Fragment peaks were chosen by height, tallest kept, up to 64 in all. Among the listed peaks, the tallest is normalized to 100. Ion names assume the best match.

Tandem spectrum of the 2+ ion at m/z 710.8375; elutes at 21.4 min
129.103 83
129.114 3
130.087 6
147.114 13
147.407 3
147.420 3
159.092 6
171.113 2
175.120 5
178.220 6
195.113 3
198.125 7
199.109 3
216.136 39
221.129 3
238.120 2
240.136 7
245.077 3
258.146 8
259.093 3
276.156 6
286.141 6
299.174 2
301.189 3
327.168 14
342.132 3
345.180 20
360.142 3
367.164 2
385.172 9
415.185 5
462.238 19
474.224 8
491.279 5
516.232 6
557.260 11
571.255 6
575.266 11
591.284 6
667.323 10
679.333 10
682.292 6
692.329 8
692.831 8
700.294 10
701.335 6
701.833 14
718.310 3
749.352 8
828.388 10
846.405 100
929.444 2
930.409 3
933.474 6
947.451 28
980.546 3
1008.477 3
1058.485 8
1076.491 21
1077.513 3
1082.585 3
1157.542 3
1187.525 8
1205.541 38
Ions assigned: y1 +K 147.114, y2 +E 276.156, y3 +W 462.238, y4 +E 591.284, y5 +T 692.329, y6 +G 749.352, y7 +P 846.405, y8 +T 947.451, y9 +E 1076.491, y10 +E 1205.541, y11^2+ +K 667.323, b2 +SK 216.136, b3 +E 345.180, b4 +E 474.224, b5 +T 575.266, y1-H2O 129.103, y1-NH3 130.087, y2-H2O 258.146, y7-H2O 828.388, y8-H2O 929.444, y9-H2O 1058.485, y10-H2O 1187.525, b2-H2O 198.125, b2-NH3 199.109, b3-H2O 327.168, b5-H2O 557.260, parent-H2O^2+ 701.833, EE internal 259.093, EET-H2O internal 342.132, EET internal 360.142, ETPG internal 385.172, PGTEW internal 571.255, PGTEWE internal 700.294, W immonium 159.092
Suggested sequence: SKEETPGTEWEK (99%)
Modifications: none | Elemental formula: C61H93N15O24 | Theoretical neutral mass: 1419.6518 Da | Observed mass: 1419.660 Da | Peptide ends: one end was not made by the enzyme | Residues whose order the peaks leave open: none

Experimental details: Experimental condition: run type: standard; material: synthetic tryptic peptide pool. The measurements used Orbitrap Fusion ETD as the mass spectrometer and HCD for fragmentation. Source: synthetic peptides.